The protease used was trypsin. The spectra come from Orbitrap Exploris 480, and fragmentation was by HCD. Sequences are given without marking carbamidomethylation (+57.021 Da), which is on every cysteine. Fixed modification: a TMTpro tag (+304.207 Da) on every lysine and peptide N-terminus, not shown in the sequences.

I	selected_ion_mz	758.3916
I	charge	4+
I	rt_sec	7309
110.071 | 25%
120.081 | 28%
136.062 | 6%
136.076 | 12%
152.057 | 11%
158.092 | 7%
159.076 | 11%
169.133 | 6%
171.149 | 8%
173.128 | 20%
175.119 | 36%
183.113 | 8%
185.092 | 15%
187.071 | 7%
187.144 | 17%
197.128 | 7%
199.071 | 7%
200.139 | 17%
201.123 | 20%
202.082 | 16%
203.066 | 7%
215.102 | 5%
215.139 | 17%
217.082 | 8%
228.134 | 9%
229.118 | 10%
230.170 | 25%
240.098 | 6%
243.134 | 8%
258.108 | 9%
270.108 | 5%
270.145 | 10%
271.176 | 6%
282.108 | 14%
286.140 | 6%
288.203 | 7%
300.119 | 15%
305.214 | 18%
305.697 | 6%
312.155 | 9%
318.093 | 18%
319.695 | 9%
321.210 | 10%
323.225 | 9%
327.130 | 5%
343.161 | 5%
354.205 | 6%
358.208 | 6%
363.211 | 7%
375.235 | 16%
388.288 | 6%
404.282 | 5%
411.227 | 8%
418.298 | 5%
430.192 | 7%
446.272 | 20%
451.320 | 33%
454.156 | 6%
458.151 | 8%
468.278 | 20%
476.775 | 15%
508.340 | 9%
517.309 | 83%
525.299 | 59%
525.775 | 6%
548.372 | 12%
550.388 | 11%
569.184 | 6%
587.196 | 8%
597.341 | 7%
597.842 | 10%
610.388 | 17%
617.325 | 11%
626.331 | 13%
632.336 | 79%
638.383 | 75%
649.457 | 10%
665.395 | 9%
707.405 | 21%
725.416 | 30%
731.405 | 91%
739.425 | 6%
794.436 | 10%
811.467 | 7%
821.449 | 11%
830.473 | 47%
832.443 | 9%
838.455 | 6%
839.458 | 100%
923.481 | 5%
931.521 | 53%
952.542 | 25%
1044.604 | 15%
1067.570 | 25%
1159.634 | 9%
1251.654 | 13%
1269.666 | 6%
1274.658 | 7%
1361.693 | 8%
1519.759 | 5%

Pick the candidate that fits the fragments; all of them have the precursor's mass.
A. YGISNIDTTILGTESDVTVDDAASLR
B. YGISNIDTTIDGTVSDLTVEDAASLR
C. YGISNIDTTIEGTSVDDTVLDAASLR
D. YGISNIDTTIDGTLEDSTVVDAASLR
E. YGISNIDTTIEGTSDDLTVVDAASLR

YGISNIDTTIEGTSDDLTVVDAASLR, listed as E.

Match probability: 99%
Fragment matches: 175.119 is y1, 288.203 is y2, 375.235 is y3, 446.272 is y4, 517.309 is y5, 632.336 is y6, 731.405 is y7, 830.473 is y8, 931.521 is y9, 1044.604 is y10, 1159.634 is y11, 1274.658 is y12, 1361.693 is y13, 1519.759 is y15, 468.278 is b1, 525.299 is b2, 638.383 is b3, 725.416 is b4, 839.458 is b5, 952.542 is b6, 1067.570 is b7, 1269.666 is b9, 158.092 is y1-NH3, 271.176 is y2-NH3, 358.208 is y3-NH3, 707.405 is b4-H2O, 821.449 is b5-H2O, 1251.654 is b9-H2O, 610.388 is a3, 811.467 is a5, 159.076 is GT internal, 173.128 is IS-CO internal, 183.113 is IS-H2O internal, 187.071 is EG internal, 187.144 is TI-CO internal, 197.128 is TI-H2O internal, 199.071 is DT-H2O internal, 200.139 is NI-CO internal, 201.123 is IS internal, 202.082 is SN internal, 203.066 is SD internal, 215.102 is VD internal, 215.139 is TI internal, 217.082 is DT internal, 228.134 is NI internal, 229.118 is ID internal, 243.134 is IE internal, 258.108 is DAA internal, 286.140 is VDA internal, 318.093 is SDD internal, 343.161 is NID internal, 430.192 is SNID internal, 136.076 is Imm-Y, 305.214 is cleaved tag